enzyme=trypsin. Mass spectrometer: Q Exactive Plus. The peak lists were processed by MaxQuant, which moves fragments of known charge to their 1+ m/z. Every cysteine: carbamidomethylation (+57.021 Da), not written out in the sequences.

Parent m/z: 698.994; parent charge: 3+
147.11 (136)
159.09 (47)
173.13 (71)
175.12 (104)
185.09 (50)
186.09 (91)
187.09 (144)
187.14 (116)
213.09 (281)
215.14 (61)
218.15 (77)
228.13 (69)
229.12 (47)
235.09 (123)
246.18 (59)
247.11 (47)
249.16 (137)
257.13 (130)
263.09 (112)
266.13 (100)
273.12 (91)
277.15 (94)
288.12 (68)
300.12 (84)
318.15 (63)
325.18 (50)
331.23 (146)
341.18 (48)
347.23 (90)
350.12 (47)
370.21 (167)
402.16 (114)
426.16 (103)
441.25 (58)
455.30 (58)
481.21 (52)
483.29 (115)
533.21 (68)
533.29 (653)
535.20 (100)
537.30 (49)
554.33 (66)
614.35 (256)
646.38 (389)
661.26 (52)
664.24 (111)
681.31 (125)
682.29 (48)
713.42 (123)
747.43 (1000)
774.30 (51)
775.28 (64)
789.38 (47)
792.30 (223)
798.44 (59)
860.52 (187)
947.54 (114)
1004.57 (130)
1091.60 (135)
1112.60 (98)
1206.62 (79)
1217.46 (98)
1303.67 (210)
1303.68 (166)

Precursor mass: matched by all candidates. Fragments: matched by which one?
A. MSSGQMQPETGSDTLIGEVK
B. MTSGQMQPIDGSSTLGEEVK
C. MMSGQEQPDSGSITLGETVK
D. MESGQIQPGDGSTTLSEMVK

Choice C, MMSGQEQPDSGSITLGETVK. b and y ions matched in the spectrum: 2 for A, 2 for B, 17 for C and 3 for D.

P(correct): 99%
Assigned peaks: 147.11 [y1], 246.18 [y2], 347.23 [y3], 533.29 [y5], 646.38 [y6], 747.43 [y7], 860.52 [y8], 947.54 [y9], 1004.57 [y10], 1091.60 [y11], 1206.62 [y12], 1303.67 [y13], 263.09 [b2], 350.12 [b3], 535.20 [b5], 664.24 [b6], 792.30 [b7], 537.30 [y11-H2O++], 774.30 [b7-H2O], 775.28 [b7-NH3], 1217.46 [b12-H2O], 235.09 [a2], 185.09 [PD-CO internal], 186.09 [GQ internal], 187.14 [IT-CO internal], 213.09 [PD internal], 215.14 [IT internal], 273.12 [SGQ internal], 288.12 [GET internal], 300.12 [PDS internal], 402.16 [SGQE internal]